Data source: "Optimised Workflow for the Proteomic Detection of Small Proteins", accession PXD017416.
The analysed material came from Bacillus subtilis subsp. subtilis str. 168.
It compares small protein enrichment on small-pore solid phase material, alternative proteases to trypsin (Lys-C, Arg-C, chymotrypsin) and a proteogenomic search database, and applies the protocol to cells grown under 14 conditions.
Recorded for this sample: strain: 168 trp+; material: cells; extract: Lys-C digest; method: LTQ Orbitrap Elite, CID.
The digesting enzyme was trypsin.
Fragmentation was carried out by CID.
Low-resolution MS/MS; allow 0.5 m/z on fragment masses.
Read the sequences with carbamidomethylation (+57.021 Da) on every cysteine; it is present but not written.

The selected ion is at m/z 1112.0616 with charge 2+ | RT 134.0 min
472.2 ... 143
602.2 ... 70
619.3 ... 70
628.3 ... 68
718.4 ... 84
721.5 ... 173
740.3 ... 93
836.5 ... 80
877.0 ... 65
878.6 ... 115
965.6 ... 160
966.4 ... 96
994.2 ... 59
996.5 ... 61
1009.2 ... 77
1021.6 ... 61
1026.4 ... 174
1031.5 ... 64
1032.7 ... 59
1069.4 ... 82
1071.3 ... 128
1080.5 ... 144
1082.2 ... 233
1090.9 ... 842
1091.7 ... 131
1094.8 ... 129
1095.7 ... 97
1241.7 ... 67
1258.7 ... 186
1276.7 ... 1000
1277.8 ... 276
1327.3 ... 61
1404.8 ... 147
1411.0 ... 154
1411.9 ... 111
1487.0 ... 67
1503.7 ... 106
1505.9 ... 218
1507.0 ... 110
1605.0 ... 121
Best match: [+43.0058]-EIADFVTKPVDEDGIAYAVK
Confidence: high, 85%
Elemental formula: C100H155N23O34
Calculated monoisotopic mass: 2222.1107 Da
Precursor error: -0.9 ppm
Explained intensity: 51%
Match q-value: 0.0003
From protein: Putative phosphatase YkrA (ykrA, Q45494)
Location: 232-251
Taxon: Bacillus subtilis
Precursor neutral mass: 2222.109 Da
Order not fixed by the main ion series: I2-D4, P9-V10, G14-K20
Fragment ions: 721.5 [y7+], 836.5 [y8+], 965.6 [y9+], 1080.5 [y10+], 1276.7 [y12+], 1404.8 [y13+], 1505.9 [y14+], 1605.0 [y15+], 1026.4 [y19++], 472.2 [b4+], 619.3 [b5+], 718.4 [b6+], 1258.7 [b11+], 1241.7 [b11-NH3+], 1277.8 [y12+ M+1], 1507.0 [y14+ M+1]